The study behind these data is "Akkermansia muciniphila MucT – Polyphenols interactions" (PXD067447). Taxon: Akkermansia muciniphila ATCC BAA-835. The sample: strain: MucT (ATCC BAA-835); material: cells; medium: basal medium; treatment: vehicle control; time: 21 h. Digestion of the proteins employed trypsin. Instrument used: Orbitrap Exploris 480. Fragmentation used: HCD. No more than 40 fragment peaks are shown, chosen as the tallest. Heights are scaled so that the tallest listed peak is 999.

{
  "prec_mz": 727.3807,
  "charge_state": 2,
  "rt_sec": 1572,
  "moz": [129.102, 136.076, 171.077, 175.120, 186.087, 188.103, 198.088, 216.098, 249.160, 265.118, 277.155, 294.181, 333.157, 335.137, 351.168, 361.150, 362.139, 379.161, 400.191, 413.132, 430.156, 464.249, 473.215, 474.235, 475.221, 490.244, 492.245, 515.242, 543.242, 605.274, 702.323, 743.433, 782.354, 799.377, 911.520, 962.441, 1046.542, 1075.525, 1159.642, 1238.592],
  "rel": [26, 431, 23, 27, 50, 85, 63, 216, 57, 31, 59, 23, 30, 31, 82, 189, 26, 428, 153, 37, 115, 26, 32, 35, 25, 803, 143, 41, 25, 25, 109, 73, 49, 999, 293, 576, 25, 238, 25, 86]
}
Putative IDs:
1. ANEDIPAPLAVDTK - 0.90
PTMs: none; Elemental formula: C63H104N16O23; Calculated mass: 1452.7460 Da; Precursor mass error: +0.6 ppm; Explained intensity: 11%; From protein: DOMON-like domain-containing protein (Amuc_1467, B2UL16)
Fragment annotation: y7 743.433 | y9 911.520 | b2 186.087 | b4 430.156 | b5 543.242 | y1-H2O 129.102 | b4-NH3 413.132
Another precursor seems to contribute: NTYIYPPDPSMR (2+), giving y1 175.120 | b2 216.098 | b3 379.161 | y4 490.244 | b4 492.245 | y5 605.274 | y6 702.323 | y7 799.377 | y8 962.441 | y9 1075.525 | y10 1238.592